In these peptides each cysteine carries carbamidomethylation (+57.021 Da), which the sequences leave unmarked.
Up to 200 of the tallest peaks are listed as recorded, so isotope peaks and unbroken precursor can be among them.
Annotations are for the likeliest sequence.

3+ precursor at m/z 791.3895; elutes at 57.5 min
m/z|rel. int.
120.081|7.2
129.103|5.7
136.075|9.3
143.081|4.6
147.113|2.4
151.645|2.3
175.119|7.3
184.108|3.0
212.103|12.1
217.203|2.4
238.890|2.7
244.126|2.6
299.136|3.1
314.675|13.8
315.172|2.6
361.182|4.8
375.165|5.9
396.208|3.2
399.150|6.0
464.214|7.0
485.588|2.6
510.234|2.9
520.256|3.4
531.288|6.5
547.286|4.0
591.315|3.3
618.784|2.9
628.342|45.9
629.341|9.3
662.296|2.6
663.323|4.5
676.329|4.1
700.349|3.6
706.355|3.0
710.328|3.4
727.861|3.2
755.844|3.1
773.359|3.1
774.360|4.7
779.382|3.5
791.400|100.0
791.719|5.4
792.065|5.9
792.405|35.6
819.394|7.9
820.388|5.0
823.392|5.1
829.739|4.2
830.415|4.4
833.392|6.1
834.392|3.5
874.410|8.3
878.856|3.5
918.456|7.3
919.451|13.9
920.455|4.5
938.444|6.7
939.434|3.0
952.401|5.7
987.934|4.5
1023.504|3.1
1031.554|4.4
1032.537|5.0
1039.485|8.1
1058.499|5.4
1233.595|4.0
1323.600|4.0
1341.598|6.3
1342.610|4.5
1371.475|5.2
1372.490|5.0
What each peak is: 175.119 = y1+ +R, 361.182 = y3+ +AD, 531.288 = y5+ +GI, 628.342 = y6+ +P, 314.675 = y6++, 396.208 = y7++ +Y, 938.444 = y8+ +M[+15.9949], 1039.485 = y9+ +T, 520.256 = y9++, 1341.598 = y13+, 727.861 = y14++ +L, 244.126 = b2+ +KD, 591.315 = b5+ +LYA, 819.394 = b7+ +NN, 918.456 = b8+ +V, 1031.554 = b9+ +L, 618.784 = y12-H2O++, 1323.600 = y13-H2O+, 662.296 = y13-H2O++, 791.400 = a7+, 136.075 = imm. Y, 629.341 = y6+ M+1, 792.405 = a7+ M+1, 1342.610 = y13+ M+1
Best candidate: KDLYANNVLSGGTTM[+15.9949]YPGIADR
Conf.: firm, 99%
Molecular formula: C102H162N28O35S | Calculated monoisotopic mass: 2371.1478 Da | Mass error: -0.5 ppm | Precursor neutral mass: 2371.147 Da

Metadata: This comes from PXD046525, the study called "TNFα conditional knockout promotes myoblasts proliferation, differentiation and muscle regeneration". In terms of species, the sample is from Mus musculus. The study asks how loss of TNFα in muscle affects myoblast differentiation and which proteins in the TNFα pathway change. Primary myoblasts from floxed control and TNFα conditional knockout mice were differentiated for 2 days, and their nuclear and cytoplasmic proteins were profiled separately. Enzyme used for proteolysis: trypsin. Instrument and fragmentation method: Orbitrap Exploris 480, HCD.